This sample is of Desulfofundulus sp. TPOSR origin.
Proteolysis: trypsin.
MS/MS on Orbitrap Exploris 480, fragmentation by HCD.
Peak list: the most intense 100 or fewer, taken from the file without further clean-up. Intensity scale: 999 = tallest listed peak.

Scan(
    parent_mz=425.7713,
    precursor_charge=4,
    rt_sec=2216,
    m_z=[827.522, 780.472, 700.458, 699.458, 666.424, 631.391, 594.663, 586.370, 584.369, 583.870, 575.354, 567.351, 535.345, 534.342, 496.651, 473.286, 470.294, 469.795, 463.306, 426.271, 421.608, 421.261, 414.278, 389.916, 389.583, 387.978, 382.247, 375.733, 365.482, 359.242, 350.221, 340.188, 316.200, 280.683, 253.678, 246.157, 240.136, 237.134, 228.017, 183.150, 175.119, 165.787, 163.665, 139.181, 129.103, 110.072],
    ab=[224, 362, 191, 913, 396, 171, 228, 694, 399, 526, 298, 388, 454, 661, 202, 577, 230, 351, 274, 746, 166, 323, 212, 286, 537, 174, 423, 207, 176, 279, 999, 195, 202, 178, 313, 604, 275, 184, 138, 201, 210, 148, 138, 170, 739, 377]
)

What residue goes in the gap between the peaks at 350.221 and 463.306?
Between the peaks lies a gap of 113.085, matching leucine or isoleucine (L/I), for which the residue mass is 113.084.

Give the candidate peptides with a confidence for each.
LVHIAPLEKLLNIAR 0.99

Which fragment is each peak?
110.072	Imm-H
175.119	y1
237.134	internal-VH
246.157	y2
316.200	b6^2
340.188	internal-PLE
350.221	b3
359.242	y3
389.583	y10^3
389.916	y10^3 iso1
414.278	y7^2
421.261	internal-VHIA
463.306	b4
469.795	y8-H2O^2
470.294	y8-H2O^2 iso1
473.286	y4
534.342	b5
535.345	b5 iso1
575.354	y10-NH3^2
583.870	y10^2
584.369	y10^2 iso1
586.370	y5
631.391	b6
699.458	y6
700.458	y6 iso1